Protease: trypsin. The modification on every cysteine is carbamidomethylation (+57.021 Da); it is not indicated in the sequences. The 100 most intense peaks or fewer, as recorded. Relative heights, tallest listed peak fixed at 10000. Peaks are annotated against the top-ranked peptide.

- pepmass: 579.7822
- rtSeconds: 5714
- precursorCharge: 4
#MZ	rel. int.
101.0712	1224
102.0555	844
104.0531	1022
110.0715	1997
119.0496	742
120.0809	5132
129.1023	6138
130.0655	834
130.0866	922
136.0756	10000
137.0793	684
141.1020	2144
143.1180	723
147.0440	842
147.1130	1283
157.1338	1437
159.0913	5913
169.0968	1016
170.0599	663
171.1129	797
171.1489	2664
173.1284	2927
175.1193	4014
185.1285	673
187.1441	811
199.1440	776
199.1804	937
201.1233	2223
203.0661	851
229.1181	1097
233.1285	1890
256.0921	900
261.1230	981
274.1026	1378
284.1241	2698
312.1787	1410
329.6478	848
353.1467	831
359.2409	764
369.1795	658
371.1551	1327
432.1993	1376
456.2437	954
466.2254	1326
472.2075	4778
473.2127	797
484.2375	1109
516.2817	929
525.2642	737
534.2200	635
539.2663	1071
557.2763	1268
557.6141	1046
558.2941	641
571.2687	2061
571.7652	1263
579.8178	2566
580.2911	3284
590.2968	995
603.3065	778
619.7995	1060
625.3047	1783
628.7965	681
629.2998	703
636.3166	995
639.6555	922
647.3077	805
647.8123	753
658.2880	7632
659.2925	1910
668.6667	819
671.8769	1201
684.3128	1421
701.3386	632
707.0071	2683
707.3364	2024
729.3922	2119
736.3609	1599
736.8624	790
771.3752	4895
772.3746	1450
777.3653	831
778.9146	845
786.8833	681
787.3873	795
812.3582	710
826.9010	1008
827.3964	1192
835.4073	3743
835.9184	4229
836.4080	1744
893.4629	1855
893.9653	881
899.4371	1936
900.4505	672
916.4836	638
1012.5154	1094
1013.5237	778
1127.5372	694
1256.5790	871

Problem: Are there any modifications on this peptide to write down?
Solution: The answer is no.

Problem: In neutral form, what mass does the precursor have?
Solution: Subtract 1.00728 from the m/z and multiply the result by 4: 2315.100 Da.

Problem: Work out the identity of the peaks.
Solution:
imm(Q) 101.0712
imm(E) 102.0555
imm(H) 110.0715
imm(Y) 136.0756
imm(Y)+i 137.0793
PA-28 internal 141.1020
imm(W) 159.0913
PA internal 169.0968
SL-28 internal 173.1284
y1 175.1193
SL internal 201.1233
DS internal 203.0661
DL internal 229.1181
a2 233.1285
ADS-18 internal 256.0921
b2 261.1230
ADS internal 274.1026
PAD internal 284.1241
y2 312.1787
y4(2+) 329.6478
PADS internal 371.1551
y3 472.2075
y3+i 473.2127
PADSL internal 484.2375
b5 534.2200
y13(3+) 557.2763
y13(3+)+i 557.6141
y9(2+) 628.7965
b6-18 629.2998
b6 647.3077
y4 658.2880
y4+i 659.2925
y11(2+) 736.3609
y11(2+)+i 736.8624
y5 771.3752
y5+i 772.3746
y12(2+) 786.8833
y12(2+)+i 787.3873
y13-17(2+) 826.9010
b8-18 827.3964
y13(2+) 835.4073
y6 899.4371
y7 1012.5154
y7+i 1013.5237
y8 1127.5372
y9 1256.5790

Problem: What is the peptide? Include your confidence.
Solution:
  YPADSLPTSKEDLQLWCHR | 99%

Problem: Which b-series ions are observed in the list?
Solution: b2, b5 and b6.

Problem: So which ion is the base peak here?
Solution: The ion imm(Y) accounts for m/z 136.0756: the immonium ion of tyrosine.